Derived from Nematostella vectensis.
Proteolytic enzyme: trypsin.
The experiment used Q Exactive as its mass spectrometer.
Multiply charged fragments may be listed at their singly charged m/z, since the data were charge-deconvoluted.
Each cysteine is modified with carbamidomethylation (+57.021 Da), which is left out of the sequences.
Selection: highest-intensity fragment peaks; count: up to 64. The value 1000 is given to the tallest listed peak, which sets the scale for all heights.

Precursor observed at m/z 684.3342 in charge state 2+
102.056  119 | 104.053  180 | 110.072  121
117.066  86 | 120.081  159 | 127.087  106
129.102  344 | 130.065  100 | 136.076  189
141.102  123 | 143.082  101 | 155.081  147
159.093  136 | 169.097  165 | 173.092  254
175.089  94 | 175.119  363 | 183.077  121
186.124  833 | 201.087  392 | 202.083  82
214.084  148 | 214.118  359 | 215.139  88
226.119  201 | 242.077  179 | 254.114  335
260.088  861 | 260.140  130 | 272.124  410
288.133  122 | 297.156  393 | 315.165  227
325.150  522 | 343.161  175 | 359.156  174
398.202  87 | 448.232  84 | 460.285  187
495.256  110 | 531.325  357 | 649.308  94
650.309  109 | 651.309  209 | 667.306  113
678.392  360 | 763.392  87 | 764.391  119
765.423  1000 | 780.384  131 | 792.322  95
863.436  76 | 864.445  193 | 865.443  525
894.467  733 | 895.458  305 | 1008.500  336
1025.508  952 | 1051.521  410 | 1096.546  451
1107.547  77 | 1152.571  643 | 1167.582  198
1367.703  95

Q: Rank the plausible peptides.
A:
- EAAAMESFATALR (prob. 0.99)

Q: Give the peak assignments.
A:
  175.12 y1
  460.29 y4
  531.33 y5
  678.39 y6
  765.42 y7
  894.47 y8
  1025.51 y9
  1096.55 y10
  1167.58 y11
  201.09 b2
  272.12 b3
  343.16 b4
  183.08 b2-H2O
  254.11 b3-H2O
  325.15 b4-H2O
  102.06 a1
  173.09 a2
  315.17 a4
  143.08 internal AA
  214.12 internal AAA
  104.05 imm M
  120.08 imm F

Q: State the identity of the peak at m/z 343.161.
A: m/z 343.161 is assigned as b4, that is, the first 4 residues (EAAA), charge 1+.